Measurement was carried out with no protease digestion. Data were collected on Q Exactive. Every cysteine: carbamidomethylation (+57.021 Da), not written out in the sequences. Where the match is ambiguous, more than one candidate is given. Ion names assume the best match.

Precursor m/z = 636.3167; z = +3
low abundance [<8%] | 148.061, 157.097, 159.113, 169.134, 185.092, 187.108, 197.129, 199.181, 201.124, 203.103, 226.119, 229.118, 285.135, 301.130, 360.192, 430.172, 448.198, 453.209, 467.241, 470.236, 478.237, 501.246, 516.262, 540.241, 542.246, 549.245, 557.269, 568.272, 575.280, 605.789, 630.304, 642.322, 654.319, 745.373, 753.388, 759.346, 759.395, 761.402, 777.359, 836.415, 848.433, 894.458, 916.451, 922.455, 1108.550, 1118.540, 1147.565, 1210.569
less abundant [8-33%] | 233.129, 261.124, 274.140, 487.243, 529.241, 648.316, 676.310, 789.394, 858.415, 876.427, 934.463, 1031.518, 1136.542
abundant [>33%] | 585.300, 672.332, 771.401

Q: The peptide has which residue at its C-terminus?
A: P, proline.

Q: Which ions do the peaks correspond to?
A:
* 159.113 = internal VS-28
* 185.092 = y2-18
* 187.108 = internal VS
* 201.124 = a2
* 203.103 = y2
* 229.118 = b2
* 233.129 = internal PY-28
* 261.124 = internal PY
* 285.135 = internal HF
* 301.130 = internal YH
* 360.192 = internal PYV
* 430.172 = internal EYH
* 448.198 = internal YHF
* 470.236 = y4-18
* 478.237 = b8-18(2+)
* 487.243 = b8(2+)
* 501.246 = a4
* 516.262 = y9(2+)
* 529.241 = b4
* 568.272 = y5-17
* 585.300 = y5
* 648.316 = a5
* 654.319 = y6-18
* 672.332 = y6
* 676.310 = b5
* 753.388 = y7-18
* 761.402 = a6
* 771.401 = y7
* 789.394 = b6
* 848.433 = a7
* 858.415 = b7-18
* 876.427 = b7
* 916.451 = y8-18
* 934.463 = y8
* 1031.518 = y9
* 1108.550 = a9
* 1118.540 = y10
* 1136.542 = b9

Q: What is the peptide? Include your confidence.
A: VEYHFLSPYVSPRESP (0.99)

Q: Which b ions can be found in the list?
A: b2, b4, b5, b6, b7, b8 and b9.

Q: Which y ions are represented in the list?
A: y2, y5, y6, y7, y8, y9 and y10.